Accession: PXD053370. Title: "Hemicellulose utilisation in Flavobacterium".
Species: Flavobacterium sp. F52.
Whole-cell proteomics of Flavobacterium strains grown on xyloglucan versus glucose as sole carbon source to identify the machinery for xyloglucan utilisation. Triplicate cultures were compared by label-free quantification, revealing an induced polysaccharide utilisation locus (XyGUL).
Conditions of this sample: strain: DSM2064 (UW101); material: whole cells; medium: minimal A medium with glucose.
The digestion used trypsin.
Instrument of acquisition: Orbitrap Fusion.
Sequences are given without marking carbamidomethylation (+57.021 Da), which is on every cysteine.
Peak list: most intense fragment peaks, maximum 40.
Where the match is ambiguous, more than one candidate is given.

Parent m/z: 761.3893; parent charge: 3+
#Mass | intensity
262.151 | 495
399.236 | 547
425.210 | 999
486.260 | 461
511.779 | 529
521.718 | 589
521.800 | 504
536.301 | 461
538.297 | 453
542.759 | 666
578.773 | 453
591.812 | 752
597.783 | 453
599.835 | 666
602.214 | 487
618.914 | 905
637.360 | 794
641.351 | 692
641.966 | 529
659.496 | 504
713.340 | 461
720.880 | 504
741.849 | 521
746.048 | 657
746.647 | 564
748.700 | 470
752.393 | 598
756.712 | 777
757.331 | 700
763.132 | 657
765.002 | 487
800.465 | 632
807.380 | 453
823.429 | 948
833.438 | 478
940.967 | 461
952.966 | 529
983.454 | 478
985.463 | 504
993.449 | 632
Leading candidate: MKVTIVGAGNVGATCADVISYR (prob. 0.90)
Mods: only the fixed ones
Molecular formula: C97H164N28O31S2
Theoretical neutral mass: 2281.1559 Da
Precursor error: -4.3 ppm
Explained intensity: 36%
Source protein: Malate dehydrogenase (mdh, A0AAC9GGR4)
Neutral mass: 2281.146 Da
Order not shown by the fragments: M1-A8, N10-A13, S20-R22
Explained peaks:
425.210	y3
538.297	y4
542.759	y9^2
597.783	y11-18^2
599.835	b13^2
637.360	y5
641.351	b14-18^2
713.340	y13^2
741.849	y14^2
752.393	y6
800.465	b8
823.429	y7
983.454	y8